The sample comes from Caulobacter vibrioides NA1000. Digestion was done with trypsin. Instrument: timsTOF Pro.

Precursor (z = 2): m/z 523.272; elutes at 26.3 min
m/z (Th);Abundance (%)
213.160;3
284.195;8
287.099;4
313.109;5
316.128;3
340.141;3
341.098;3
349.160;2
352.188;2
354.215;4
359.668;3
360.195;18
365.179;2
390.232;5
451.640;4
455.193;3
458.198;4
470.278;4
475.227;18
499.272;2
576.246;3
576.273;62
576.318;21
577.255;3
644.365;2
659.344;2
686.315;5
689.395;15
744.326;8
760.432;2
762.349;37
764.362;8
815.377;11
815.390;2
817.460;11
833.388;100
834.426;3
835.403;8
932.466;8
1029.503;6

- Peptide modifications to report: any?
  No.

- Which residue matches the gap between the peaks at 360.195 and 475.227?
  They sit 115.032 apart, and that matches aspartate (D) (residue mass 115.027).

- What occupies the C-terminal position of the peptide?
  The residue is arginine (R).

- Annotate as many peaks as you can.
  360.195 y4
475.227 y5
576.273 y6
762.349 y7
833.388 y8
932.466 y9
213.160 b2
284.195 b3
470.278 b4
458.198 y5-NH3
815.377 y8-H2O

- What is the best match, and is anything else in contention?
  LVAWTDGAGR, 99%

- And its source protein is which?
  Aspartokinase (CCNA_00886, A0A0H3C6R1), residues 50 to 59.

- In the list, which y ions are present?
  y4, y5, y6, y7, y8 and y9.

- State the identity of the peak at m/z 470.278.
  At m/z 470.278: b4, corresponding to the first 4 residues (LVAW), charge 1+.